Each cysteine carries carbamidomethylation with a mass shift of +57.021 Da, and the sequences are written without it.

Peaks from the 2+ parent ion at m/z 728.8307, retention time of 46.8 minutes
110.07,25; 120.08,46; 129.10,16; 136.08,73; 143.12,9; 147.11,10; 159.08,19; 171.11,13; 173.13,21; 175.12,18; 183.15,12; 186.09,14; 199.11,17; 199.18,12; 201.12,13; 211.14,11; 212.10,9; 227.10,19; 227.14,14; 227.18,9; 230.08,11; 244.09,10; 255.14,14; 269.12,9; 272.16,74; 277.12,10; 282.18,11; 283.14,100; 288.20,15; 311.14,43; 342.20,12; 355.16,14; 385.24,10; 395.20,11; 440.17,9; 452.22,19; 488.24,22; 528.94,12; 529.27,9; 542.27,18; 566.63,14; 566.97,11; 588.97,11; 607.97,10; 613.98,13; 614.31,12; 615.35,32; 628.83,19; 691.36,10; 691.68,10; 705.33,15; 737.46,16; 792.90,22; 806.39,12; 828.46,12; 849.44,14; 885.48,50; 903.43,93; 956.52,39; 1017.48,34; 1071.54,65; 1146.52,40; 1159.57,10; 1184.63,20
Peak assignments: immonium F = 120.08; immonium Y = 136.08; y1+ = 175.12; a2+ = 283.14; b2+ = 311.14; y3+ = 395.20; y7++ = 452.22; y4+ = 542.27; y5+ = 705.33; y6+ = 806.39; y7+ = 903.43; y8+ = 1017.48; y9+ = 1146.52
Putative peptide: YFENPTYFYGR
Probability correct: 0.99
PTMs: none; Elemental formula: C71H89N15O19; Calculated monoisotopic mass: 1455.6459 Da; Share of listed intensity explained: 37%; Bonds covered: 8 of 10; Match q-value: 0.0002

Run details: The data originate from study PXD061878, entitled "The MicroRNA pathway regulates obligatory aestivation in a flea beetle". Sample from Psylliodes chrysocephalus. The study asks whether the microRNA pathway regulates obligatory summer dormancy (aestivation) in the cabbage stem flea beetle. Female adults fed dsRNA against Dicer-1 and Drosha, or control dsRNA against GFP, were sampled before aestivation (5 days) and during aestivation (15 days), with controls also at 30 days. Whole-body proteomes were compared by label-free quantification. Recorded for this sample: material: whole body, adult females (pool of 4). The digestion used trypsin. The measurements used Q Exactive as the mass spectrometer and HCD for fragmentation.